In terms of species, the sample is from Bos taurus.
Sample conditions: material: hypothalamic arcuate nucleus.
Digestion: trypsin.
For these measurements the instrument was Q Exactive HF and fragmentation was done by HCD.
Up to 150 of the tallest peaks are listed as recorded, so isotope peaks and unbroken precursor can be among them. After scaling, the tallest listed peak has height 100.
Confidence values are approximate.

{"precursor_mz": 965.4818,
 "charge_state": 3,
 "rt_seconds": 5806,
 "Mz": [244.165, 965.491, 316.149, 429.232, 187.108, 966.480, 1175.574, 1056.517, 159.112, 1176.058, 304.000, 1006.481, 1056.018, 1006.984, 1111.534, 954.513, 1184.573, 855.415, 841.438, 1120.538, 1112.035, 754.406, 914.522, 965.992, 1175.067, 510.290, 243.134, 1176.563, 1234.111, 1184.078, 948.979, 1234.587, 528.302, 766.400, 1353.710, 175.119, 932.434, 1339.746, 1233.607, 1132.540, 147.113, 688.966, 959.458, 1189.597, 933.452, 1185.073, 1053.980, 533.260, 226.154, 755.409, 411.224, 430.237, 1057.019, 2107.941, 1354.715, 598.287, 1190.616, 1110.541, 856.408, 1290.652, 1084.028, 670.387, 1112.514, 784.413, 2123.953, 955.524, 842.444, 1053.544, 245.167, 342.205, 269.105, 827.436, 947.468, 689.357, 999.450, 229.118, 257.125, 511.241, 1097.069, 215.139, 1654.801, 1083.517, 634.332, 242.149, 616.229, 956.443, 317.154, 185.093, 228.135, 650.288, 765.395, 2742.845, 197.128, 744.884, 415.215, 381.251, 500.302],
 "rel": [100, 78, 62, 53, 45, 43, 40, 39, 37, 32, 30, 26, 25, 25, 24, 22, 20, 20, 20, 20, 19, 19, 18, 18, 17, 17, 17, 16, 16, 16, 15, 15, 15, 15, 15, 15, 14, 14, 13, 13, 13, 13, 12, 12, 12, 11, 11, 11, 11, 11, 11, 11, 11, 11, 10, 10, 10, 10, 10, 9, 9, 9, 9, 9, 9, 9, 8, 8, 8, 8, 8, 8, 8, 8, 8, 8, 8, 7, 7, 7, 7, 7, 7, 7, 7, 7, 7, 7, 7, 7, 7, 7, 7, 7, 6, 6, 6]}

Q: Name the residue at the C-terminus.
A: Lysine, written K.

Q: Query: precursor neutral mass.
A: (m/z − 1.00728) × 3 = 2893.424 Da.

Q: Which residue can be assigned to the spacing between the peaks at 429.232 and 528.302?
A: The difference is 99.070, which corresponds to valine (V), residue mass 99.068.

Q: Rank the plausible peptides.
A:
1) SVELVQQVDEDDAIYHVISPALGGDPK (0.99)

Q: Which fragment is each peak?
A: 147.11 (y1), 159.11 (a2), 185.09 (internal SP), 187.11 (b2), 215.14 (internal EL-28), 226.15 (y2-18), 228.14 (internal VQ), 229.12 (internal VE), 242.15 (internal ALG), 243.13 (internal EL), 244.17 (y2), 245.17 (y2 isotope), 257.13 (internal QQ), 316.15 (b3), 317.15 (b3 isotope), 411.22 (b4-18), 429.23 (b4), 430.24 (b4 isotope), 510.29 (b5-18), 528.30 (b5), 754.41 (y8), 755.41 (y8 isotope), 766.40 (b7-18), 784.41 (b7), 841.44 (y9), 842.44 (y9 isotope), 948.98 (y18^2+), 954.51 (y10), 955.52 (y10 isotope), 1006.48 (y19^2+), 1006.98 (y19^2+ isotope), 1056.02 (y20^2+), 1056.52 (y20^2+ isotope), 1057.02 (y20^2+ 2nd isotope), 1110.54 (b10-17), 1111.53 (y21-17^2+), 1112.04 (y21-17^2+ isotope), 1175.07 (y22-18^2+), 1175.57 (y22-17^2+), 1184.08 (y22^2+), 1184.57 (y22^2+ isotope), 1185.07 (y22^2+ 2nd isotope), 1233.61 (y23^2+), 1234.11 (y23^2+ isotope), 1353.71 (y13), 1354.72 (y13 isotope)

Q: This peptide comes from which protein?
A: Acyl-coenzyme A thioesterase 11 (ACOT11, A0A3Q1M171), residues 485 to 511.